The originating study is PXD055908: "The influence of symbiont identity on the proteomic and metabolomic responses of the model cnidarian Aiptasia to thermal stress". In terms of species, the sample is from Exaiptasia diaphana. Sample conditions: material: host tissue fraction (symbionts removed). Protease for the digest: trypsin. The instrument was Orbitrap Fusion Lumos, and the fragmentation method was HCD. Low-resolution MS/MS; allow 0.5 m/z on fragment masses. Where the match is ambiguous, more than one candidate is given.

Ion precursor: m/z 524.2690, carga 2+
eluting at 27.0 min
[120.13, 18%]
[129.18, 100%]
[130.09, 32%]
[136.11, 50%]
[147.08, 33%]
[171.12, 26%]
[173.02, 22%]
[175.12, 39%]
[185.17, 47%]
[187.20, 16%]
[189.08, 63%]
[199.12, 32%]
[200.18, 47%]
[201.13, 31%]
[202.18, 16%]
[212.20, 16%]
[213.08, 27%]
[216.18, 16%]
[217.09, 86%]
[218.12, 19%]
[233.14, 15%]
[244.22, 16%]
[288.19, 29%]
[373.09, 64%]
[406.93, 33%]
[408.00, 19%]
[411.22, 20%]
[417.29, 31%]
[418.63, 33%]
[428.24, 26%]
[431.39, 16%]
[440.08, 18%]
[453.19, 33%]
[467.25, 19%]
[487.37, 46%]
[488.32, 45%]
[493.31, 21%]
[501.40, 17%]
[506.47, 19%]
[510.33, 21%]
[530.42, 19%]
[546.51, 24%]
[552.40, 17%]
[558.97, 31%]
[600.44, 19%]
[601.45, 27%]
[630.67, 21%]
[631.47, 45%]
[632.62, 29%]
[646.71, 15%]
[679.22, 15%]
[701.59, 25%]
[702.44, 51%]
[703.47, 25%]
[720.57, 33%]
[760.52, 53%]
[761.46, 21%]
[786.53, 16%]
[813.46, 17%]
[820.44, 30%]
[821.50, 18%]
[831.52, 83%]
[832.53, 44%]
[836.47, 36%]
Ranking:
* SEAETILER | confident, 99%
Chemical formula: C43H74N12O18
Taxon: Exaiptasia diaphana
Marked peaks: 175.12 -> y1; 417.29 -> y3; 530.42 -> y4; 631.47 -> y5; 760.52 -> y6; 831.52 -> y7; 217.09 -> b2; 288.19 -> b3; 199.12 -> b2-H2O; 189.08 -> a2; 761.46 -> y6+i; 832.53 -> y7+i